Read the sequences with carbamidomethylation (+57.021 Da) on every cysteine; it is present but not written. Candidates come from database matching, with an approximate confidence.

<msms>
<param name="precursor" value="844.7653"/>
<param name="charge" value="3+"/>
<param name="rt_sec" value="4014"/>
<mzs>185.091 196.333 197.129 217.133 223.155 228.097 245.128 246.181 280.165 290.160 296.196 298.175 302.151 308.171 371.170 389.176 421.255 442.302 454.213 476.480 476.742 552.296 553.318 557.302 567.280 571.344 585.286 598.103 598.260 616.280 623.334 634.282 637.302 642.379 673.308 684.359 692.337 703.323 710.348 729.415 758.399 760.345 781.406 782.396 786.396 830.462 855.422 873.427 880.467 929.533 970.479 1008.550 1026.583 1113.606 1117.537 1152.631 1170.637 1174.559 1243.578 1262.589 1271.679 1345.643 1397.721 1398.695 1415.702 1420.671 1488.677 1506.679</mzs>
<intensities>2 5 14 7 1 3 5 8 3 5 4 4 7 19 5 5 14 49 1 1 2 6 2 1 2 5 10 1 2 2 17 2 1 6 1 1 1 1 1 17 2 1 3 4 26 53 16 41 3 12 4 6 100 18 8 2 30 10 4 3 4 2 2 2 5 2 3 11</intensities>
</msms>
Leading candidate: GIHIMAYSPFGSTGSPVTSAEPVVK
Certainty: secure, 99%
Other contenders: none in contention
Formula: C114H178N28O35S
Mass error: +0.4 ppm
Bond coverage: 20 of 24
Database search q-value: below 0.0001
From protein: NADP-dependent oxidoreductase domain-containing protein (SMACR_06811, A0A8S8ZJY3)
Location: 204-228
Taxon: Sordaria macrospora
Order not shown by the fragments: G1-H3, P22-V23, V24-K25
Peak labels: [(185.091, "int SP"), (197.129, "int PV"), (217.133, "int PF-CO"), (245.128, "int PF"), (246.181, "y2"), (280.165, "int PVT-H2O"), (290.160, "b3-H2O"), (296.196, "int PVV"), (298.175, "int PVT"), (302.151, "int PFG"), (308.171, "b3"), (421.255, "b4"), (442.302, "y4"), (476.742, "b9-H2O 2+"), (552.296, "b5"), (557.302, "y11 2+"), (571.344, "y5"), (585.286, "int PVTSAE"), (623.334, "b6"), (642.379, "y6"), (710.348, "b14 2+"), (729.415, "y7"), (758.399, "a7"), (786.396, "b7"), (830.462, "y8"), (855.422, "b8-H2O"), (873.427, "b8"), (929.533, "y9"), (970.479, "b9"), (1026.583, "y10"), (1113.606, "y11"), (1117.537, "b10"), (1152.631, "y12-H2O"), (1170.637, "y12"), (1174.559, "b11"), (1243.578, "b12-H2O"), (1271.679, "y13"), (1397.721, "y15-H2O"), (1398.695, "y15-NH3"), (1488.677, "b15-H2O")]

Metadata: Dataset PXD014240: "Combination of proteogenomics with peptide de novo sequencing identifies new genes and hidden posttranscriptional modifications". Sample: Sordaria macrospora. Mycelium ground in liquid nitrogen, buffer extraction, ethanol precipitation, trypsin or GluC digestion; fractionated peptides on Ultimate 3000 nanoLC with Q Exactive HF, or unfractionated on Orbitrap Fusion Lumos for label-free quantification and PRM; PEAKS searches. Conditions of this sample: strain: R19027 (wild type); genotype: wild type; genome: PRJNA391581; material: mycelium; time: 7 days; medium: BMM liquid medium; method: trypsin digestion, pH 8. Proteolysis: trypsin.